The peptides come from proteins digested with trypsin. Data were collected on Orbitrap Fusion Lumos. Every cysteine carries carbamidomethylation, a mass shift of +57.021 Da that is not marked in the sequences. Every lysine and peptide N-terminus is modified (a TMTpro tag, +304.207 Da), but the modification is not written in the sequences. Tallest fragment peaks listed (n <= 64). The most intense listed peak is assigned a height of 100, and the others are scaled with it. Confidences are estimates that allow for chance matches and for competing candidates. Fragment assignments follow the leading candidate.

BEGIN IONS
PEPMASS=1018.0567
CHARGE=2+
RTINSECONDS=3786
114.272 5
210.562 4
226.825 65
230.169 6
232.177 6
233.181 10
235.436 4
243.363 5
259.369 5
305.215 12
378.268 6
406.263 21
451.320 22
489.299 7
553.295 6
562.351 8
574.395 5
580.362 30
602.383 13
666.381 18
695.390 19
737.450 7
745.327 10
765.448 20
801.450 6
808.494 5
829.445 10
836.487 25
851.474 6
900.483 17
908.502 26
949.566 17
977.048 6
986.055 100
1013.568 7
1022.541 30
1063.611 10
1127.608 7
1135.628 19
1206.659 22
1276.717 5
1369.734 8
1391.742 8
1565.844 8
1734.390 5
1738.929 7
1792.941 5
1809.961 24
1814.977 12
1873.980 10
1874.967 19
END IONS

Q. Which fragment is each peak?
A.
* 451.320 = y1 +K
* 580.362 = y2 +E
* 695.390 = y3 +D
* 851.474 = y5 +GV
* 908.502 = y6 +G
* 1022.541 = y7 +N
* 1135.628 = y8 +I
* 1206.659 = y9 +A
* 1369.734 = y10 +Y
* 406.263 = b1 +T
* 553.295 = b2 +M(ox)
* 666.381 = b3 +L
* 829.445 = b4 +Y
* 900.483 = b5 +A
* 1013.568 = b6 +I
* 1127.608 = b7 +N
* 562.351 = y2-H2O
* 1565.844 = y12-CH4SO
* 489.299 = b2-CH4SO
* 602.383 = b3-CH4SO
* 765.448 = b4-CH4SO
* 836.487 = b5-CH4SO
* 949.566 = b6-CH4SO
* 1063.611 = b7-CH4SO
* 1276.717 = b10-CH4SO
* 1391.742 = b11-CH4SO
* 378.268 = a1
* 801.450 = a4
* 986.055 = precursor-CH4SO 2+
* 305.215 = intact tag

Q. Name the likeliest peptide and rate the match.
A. TM(ox)LYAINGGVDEK
Match confidence: firm

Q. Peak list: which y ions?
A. y1, y2, y3, y5, y6, y7, y8, y9 and y10.